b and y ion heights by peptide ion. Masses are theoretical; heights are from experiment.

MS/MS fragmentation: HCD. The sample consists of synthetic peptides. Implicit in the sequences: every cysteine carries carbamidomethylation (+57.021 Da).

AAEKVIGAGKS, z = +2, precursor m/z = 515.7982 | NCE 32
	(143.081, 59) [b2]
	(291.166, 29) [y3]
	(400.219, 37) [b4]
	(419.225, 83) [y5]
	(444.761, 31) [y9^2]
	(499.287, 58) [b5]
	(532.309, 80) [y6]
	(612.372, 53) [b6]
	(631.377, 100) [y7]
	(669.393, 23) [b7]
	(740.430, 51) [b8]
	(759.472, 37) [y8]
	(797.452, 54) [b9]
	(888.515, 47) [y9]

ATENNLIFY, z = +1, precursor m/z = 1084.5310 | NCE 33
	(173.092, 14) [b2]
	(182.081, 1) [y1]
	(302.135, 8) [b3]
	(329.150, 12) [y2]
	(416.178, 18) [b4]
	(530.221, 60) [b5]
	(643.305, 100) [b6]
	(756.389, 10) [b7]
	(903.457, 2) [b8]

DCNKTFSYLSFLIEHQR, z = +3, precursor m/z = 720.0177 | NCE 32
	(175.119, 27) [y1]
	(220.622, 9) [y3^2]
	(276.065, 16) [b2]
	(303.178, 16) [y2]
	(341.685, 11) [y5^2]
	(390.108, 4) [b3]
	(398.227, 13) [y6^2]
	(440.236, 43) [y3]
	(471.761, 8) [y7^2]
	(508.711, 8) [b8^2]
	(515.277, 11) [y8^2]
	(518.203, 5) [b4]
	(569.279, 66) [y4]
	(571.819, 5) [y9^2]
	(608.769, 8) [b10^2]
	(619.250, 7) [b5]
	(653.351, 4) [y10^2]
	(682.363, 100) [y5]
	(696.867, 5) [y11^2]
	(766.319, 6) [b6]
	(770.401, 7) [y12^2]
	(795.447, 62) [y6]
	(820.925, 9) [y13^2]
	(853.351, 19) [b7]
	(884.973, 10) [y14^2]
	(941.994, 3) [y15^2]
	(942.516, 42) [y7]
	(1016.414, 18) [b8]
	(1029.548, 71) [y8]
	(1129.498, 5) [b9]
	(1142.632, 12) [y9]
	(1216.530, 7) [b10]
	(1363.599, 4) [b11]
	(1392.727, 6) [y11]

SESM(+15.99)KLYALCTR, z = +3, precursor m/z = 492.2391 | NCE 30
	(175.119, 11) [y1]
	(217.082, 45) [b2]
	(218.602, 1) [y3^2]
	(275.144, 9) [y4^2]
	(276.167, 12) [y2]
	(304.114, 3) [b3]
	(346.668, 1) [b6^2]
	(392.195, 3) [y6^2]
	(436.197, 76) [y3]
	(451.149, 4) [b4]
	(512.784, 20) [y8^2]
	(549.281, 74) [y4]
	(579.244, 8) [b5]
	(586.302, 9) [y9^2]
	(620.318, 100) [y5]
	(629.818, 55) [y10^2]
	(692.328, 22) [b6]
	(694.339, 4) [y11^2]
	(783.382, 87) [y6]
	(855.392, 4) [b7]
	(896.466, 36) [y7]
	(926.429, 7) [b8]
	(1024.561, 17) [y8]

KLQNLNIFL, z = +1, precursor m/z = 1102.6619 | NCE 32
	(370.245, 23) [b3]
	(484.288, 14) [b4]
	(597.372, 67) [b5]
	(711.415, 49) [b6]
	(824.499, 100) [b7]
	(971.567, 37) [b8]

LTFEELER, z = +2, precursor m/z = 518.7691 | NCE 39
	(175.119, 46) [y1]
	(215.139, 24) [b2]
	(304.162, 9) [y2]
	(417.246, 28) [y3]
	(491.250, 2) [b4]
	(546.288, 53) [y4]
	(675.331, 67) [y5]
	(822.399, 100) [y6]
	(923.447, 42) [y7]

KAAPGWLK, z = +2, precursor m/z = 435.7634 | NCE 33
	(147.113, 37) [y1]
	(200.139, 8) [b2]
	(260.197, 19) [y2]
	(271.176, 10) [b3]
	(300.679, 7) [y5^2]
	(425.251, 6) [b5]
	(446.276, 18) [y3]
	(503.298, 12) [y4]
	(600.350, 100) [y5]
	(611.330, 19) [b6]
	(671.388, 49) [y6]
	(724.414, 5) [b7]
	(742.425, 60) [y7]

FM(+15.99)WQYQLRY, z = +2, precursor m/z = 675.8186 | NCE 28
	(182.081, 1) [y1]
	(295.111, 54) [b2]
	(338.182, 14) [y2]
	(451.266, 12) [y3]
	(481.190, 9) [b3]
	(528.767, 6) [y7^2]
	(579.325, 18) [y4]
	(585.282, 8) [b8^2]
	(602.284, 9) [y8^2]
	(609.249, 6) [b4]
	(742.388, 39) [y5]
	(772.312, 3) [b5]
	(870.447, 31) [y6]
	(900.371, 1) [b6]
	(1013.455, 1) [b7]
	(1056.526, 100) [y7]
	(1203.562, 2) [y8]

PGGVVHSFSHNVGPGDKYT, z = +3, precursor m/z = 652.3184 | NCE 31
	(120.066, 12) [y1]
	(155.081, 12) [b2]
	(212.103, 19) [b3]
	(274.153, 6) [b6^2]
	(283.129, 27) [y2]
	(311.171, 40) [b4]
	(317.669, 3) [b7^2]
	(340.666, 4) [y6^2]
	(410.240, 19) [b5]
	(411.224, 11) [y3]
	(434.719, 3) [b9^2]
	(503.249, 23) [b10^2]
	(526.251, 3) [y4]
	(544.262, 5) [y10^2]
	(547.299, 15) [b6]
	(560.270, 100) [b11^2]
	(583.272, 2) [y5]
	(587.778, 2) [y11^2]
	(609.804, 38) [b12^2]
	(634.331, 8) [b7]
	(638.315, 31) [b13^2]
	(680.325, 18) [y6]
	(686.841, 2) [b14^2]
	(704.828, 10) [y13^2]
	(715.352, 7) [b15^2]
	(737.346, 40) [y7]
	(772.866, 33) [b16^2]
	(773.358, 41) [y14^2]
	(781.399, 10) [b8]
	(822.892, 10) [y15^2]
	(836.415, 11) [y8]
	(836.913, 24) [b17^2]
	(868.431, 8) [b9]
	(900.937, 7) [y17^2]
	(918.445, 2) [b18^2]
	(929.448, 17) [y18^2]
	(950.458, 10) [y9]
	(1005.490, 6) [b10]
	(1119.533, 5) [b11]
	(1174.549, 3) [y11]
	(1218.601, 6) [b12]
	(1275.623, 2) [b13]

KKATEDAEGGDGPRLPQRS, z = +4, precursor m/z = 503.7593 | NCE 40
	(106.050, 7) [y1]
	(129.102, 40) [b2^2]
	(244.135, 2) [y4^2]
	(257.197, 4) [b2]
	(262.151, 3) [y2]
	(328.234, 2) [b3]
	(337.179, 4) [b6^2]
	(390.210, 3) [y3]
	(427.254, 6) [y7^2]
	(455.764, 99) [y8^2]
	(487.262, 16) [y4]
	(513.278, 5) [y9^2]
	(541.789, 11) [y10^2]
	(558.325, 5) [b5]
	(570.299, 100) [y11^2]
	(600.346, 6) [y5]
	(634.821, 44) [y12^2]
	(670.339, 16) [y13^2]
	(673.352, 7) [b6]
	(727.853, 6) [y14^2]
	(744.389, 9) [b7]

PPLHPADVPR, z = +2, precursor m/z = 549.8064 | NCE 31
	(175.119, 8) [y1]
	(195.113, 6) [b2]
	(272.172, 6) [y2]
	(308.197, 10) [b3]
	(327.682, 2) [y6^2]
	(371.240, 44) [y3]
	(396.212, 25) [y7^2]
	(445.256, 31) [b4]
	(452.754, 2) [y8^2]
	(501.280, 52) [y9^2]
	(557.304, 2) [y5]
	(654.357, 100) [y6]
	(728.373, 27) [b7]
	(791.416, 22) [y7]
	(827.441, 6) [b8]
	(904.500, 15) [y8]
	(1001.553, 14) [y9]